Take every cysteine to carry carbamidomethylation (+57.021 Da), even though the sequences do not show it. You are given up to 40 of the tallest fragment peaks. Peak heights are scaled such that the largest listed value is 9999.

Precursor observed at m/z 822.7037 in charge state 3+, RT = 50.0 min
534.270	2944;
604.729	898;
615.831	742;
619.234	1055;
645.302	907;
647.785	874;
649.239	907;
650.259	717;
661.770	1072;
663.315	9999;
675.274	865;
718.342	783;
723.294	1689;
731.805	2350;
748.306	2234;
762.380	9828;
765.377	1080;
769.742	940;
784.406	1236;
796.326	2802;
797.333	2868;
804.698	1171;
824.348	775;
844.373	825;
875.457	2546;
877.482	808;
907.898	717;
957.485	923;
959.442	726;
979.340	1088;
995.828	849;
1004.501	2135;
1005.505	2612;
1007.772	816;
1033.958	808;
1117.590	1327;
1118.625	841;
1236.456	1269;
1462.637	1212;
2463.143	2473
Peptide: NKCDMVDDEELLELVEMEVR
Confidence: 90%
Also possible: none
Molecular formula: C101H168N26O39S3 | Monoisotopic mass: 2465.1124 Da | Precursor mass error: -9.4 ppm | Intensity explained: 67% | Bond coverage: 9 of 19 | Protein: Elongation factor Tu (tufA, P0A6N3) | Position in protein: 136-155 | Species: Escherichia coli | Termini: one end was not made by the enzyme
Fragment matches:
663.315 → y5+
762.380 → y6+
534.270 → y4+
796.326 → b13++
1005.505 → y8+ M+1
875.457 → y7+
731.805 → b12++
748.306 → b6+
1004.501 → y8+
723.294 → b12-NH3++
1117.590 → y9+
1236.456 → b10+
1462.637 → b12+
645.302 → y5-H2O+
649.239 → b5+
675.274 → b11++
844.373 → b14-NH3++
615.831 → y10++

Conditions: Organisms in this study: Saccharomyces cerevisiae and Escherichia coli str. K-12 substr. W3110. Sample conditions: extract: newly synthesised protein eluate (amino acid-blocked streptavidin beads). Proteins were subjected to digestion with trypsin. Acquisition instrument: Bruker Daltonics timsTOF series.